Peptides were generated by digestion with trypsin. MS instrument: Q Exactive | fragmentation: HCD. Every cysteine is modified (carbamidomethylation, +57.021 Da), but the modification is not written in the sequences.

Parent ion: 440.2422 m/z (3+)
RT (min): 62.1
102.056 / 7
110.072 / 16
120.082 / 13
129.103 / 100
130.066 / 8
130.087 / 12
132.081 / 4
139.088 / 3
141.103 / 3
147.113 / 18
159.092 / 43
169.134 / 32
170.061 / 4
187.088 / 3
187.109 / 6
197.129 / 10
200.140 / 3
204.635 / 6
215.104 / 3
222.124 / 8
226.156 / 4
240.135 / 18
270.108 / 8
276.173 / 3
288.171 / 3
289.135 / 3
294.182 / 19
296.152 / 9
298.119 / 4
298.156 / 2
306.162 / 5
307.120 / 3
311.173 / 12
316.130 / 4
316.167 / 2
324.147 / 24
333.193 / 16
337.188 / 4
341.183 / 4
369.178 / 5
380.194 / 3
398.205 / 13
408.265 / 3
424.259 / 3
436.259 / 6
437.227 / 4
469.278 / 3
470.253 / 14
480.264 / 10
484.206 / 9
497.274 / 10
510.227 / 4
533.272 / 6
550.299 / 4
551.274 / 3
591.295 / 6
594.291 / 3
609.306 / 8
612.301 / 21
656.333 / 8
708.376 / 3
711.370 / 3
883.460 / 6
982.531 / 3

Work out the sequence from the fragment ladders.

Precursor: m/z 440.2422; charge: 3+; neutral mass: 1317.705 Da.

y series, C-terminal end first, starting from the mass of water plus a proton (19.018):
y1 147.113: +128.095 = K
y2 333.193: +186.080 = W
y3 470.253: +137.060 = H
y4 656.333: +186.080 = W
y6 883.460: +227.127 = maybe A + R, or L/I + N, or Q + V; order not shown
y7 982.531: +99.071 = V
From the final y ion to the whole peptide (MH+): 336.18 = unidentified residues

b series, N-terminal end first, starting from the mass of a proton (1.007):
b? 240.135: +239.128 = unidentified residues
b? 337.188: +97.053 = P
b? 436.259: +99.071 = V
b? 550.299: +114.040 = N

Across the two ladders, b 550.299 to the complement of y 656.333: 113.09 = L/I

From these steps alone: [239.128 Da]PVNLWHWK. L = Leu or Ile.

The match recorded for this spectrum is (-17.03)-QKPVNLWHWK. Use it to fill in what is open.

(-17.03)-QK weighs 239.127, for the gap of 239.128.
Its calculated mass is 1317.698 Da, and the precursor gives 1317.705.

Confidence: 99%
Explained peaks: 110.072 [immonium H]; 129.103 [y1-18]; 130.087 [y1-17]; 147.113 [y1]; 159.092 [immonium W]; 222.124 [b2-18]; 240.135 [b2]; 311.173 [int PVN]; 316.167 [y2-17]; 333.193 [y2]; 337.188 [b3]; 408.265 [a4]; 424.259 [int PVNL]; 436.259 [b4]; 470.253 [y3]; 510.227 [int WHW]; 533.272 [b5-17]; 550.299 [b5]; 551.274 [int NLWH]; 656.333 [y4]; 883.460 [y6]; 982.531 [y7]
Apparently also in the isolation window: KPGDVDVEWFK (3+), giving 226.156 [b2]; 294.182 [y2]; 398.205 [b4]; 480.264 [y3]; 497.274 [b5]; 609.306 [y4]; 612.301 [b6]; 708.376 [y5]; 711.370 [b7]